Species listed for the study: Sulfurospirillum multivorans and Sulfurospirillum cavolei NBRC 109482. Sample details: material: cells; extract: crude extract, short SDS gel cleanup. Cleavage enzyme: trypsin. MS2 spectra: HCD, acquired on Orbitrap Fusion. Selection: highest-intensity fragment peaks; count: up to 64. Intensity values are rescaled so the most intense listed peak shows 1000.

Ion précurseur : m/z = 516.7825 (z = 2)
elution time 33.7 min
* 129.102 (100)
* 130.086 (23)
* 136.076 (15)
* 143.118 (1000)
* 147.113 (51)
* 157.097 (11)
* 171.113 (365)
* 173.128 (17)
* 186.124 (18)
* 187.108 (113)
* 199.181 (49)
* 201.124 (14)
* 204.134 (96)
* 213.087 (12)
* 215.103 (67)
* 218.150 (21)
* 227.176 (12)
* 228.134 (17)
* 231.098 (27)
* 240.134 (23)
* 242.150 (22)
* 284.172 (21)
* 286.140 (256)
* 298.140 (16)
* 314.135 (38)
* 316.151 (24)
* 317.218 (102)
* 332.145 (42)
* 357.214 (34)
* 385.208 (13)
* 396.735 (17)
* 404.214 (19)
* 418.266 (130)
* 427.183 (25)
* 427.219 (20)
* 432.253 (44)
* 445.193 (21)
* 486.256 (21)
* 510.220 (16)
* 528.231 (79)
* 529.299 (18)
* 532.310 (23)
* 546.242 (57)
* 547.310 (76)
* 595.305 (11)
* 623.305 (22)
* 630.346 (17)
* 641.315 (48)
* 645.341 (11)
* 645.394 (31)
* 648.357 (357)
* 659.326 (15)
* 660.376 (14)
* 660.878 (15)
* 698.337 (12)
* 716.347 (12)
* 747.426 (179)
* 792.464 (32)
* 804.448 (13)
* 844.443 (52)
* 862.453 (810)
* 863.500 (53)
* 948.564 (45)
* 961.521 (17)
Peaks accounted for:
* 147.113 = y1 +K
* 204.134 = y2 +G
* 317.218 = y3 +L
* 418.266 = y4 +T
* 547.310 = y5 +E
* 648.357 = y6 +T
* 747.426 = y7 +V
* 862.453 = y8 +D
* 961.521 = y9 +V
* 171.113 = b2 +AV
* 286.140 = b3 +D
* 385.208 = b4 +V
* 486.256 = b5 +T
* 716.347 = b7 +ET
* 129.102 = y1-H2O
* 130.086 = y1-NH3
* 186.124 = y2-H2O
* 187.108 = y2-NH3
* 529.299 = y5-H2O
* 630.346 = y6-H2O
* 844.443 = y8-H2O
* 698.337 = b7-H2O
* 143.118 = a2
* 357.214 = a4
* 173.128 = int(VT-CO)
* 201.124 = int(VT)
* 213.087 = int(TE-H2O)
* 215.103 = int(VD)
* 231.098 = int(TE)
* 298.140 = int(DVT-H2O)
* 314.135 = int(TET-H2O)
* 316.151 = int(DVT)
* 332.145 = int(TET)
* 445.193 = int(DVTE)
Ranking:
- AVDVTETLGK (near certain)
Modifications: none
Chemical formula: C44H77N11O17
Organism: Sulfurospirillum multivorans
Measured neutral mass: 1031.550 Da
Apparently also in the isolation window: GIAFLKGEAK [z=2] - y2 218.150, b3 242.150, y4 404.214, y5 532.310, y6 645.394, y7 792.464, y8 863.500